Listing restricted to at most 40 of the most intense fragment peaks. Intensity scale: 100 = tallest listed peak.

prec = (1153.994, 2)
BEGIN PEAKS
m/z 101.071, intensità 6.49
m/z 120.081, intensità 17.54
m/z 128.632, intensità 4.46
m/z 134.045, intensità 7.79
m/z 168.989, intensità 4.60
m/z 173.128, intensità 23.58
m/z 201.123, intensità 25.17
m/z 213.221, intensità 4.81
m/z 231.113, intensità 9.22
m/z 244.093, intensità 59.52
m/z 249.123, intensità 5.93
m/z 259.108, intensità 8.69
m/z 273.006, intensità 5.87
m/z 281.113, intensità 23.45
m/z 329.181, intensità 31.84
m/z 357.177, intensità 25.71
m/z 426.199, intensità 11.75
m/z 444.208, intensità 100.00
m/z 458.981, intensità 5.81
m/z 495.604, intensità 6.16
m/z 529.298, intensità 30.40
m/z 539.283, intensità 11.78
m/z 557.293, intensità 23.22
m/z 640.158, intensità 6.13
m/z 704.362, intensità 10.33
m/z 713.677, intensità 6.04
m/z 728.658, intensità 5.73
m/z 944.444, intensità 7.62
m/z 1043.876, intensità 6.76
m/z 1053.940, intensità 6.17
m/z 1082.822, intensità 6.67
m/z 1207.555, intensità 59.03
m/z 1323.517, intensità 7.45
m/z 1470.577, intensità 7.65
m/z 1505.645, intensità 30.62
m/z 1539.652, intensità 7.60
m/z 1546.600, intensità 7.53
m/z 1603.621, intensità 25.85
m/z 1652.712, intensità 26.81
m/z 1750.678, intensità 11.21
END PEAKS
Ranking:
* SIQDIFGGDS(ph)PRGESTGLEFD - 99%
Modified residues: phosphorylation on S10
Chemical formula: C95H144N25O40P
Monoisotopic mass: 2305.9740 Da
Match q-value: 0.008
Protein: Uncharacterized protein (A0A913WWE5)
Position in protein: 2781-2801
Species: Exaiptasia diaphana
Order not fixed by the main ion series: S1-I2, G8-S10, P11-E14, S15-E19
Labelled peaks: 444.208 = b4; 244.093 = QD internal; 1207.555 = y11; 329.181 = b3; 1505.645 = y15-H3PO4; 529.298 = a5; 1652.712 = y16-H3PO4; 1603.621 = y15; 357.177 = IQD internal; 201.123 = b2; 173.128 = a2; 281.113 = y2; 557.293 = b5; 120.081 = imm. F; 539.283 = b5-H2O; 426.199 = b4-H2O; 704.362 = b6; 134.045 = y1; 1539.652 = b14; 1546.600 = y14; 101.071 = imm. Q; 1053.940 = y19²⁺

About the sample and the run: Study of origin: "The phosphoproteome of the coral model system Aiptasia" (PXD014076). Derived from Exaiptasia diaphana. Sample details: material: whole anemones; extract: TiO2 phosphopeptide enrichment after high pH fractionation. Digestion of the proteins employed trypsin. Fragments with a clear isotope pattern were recalculated as singly charged ions.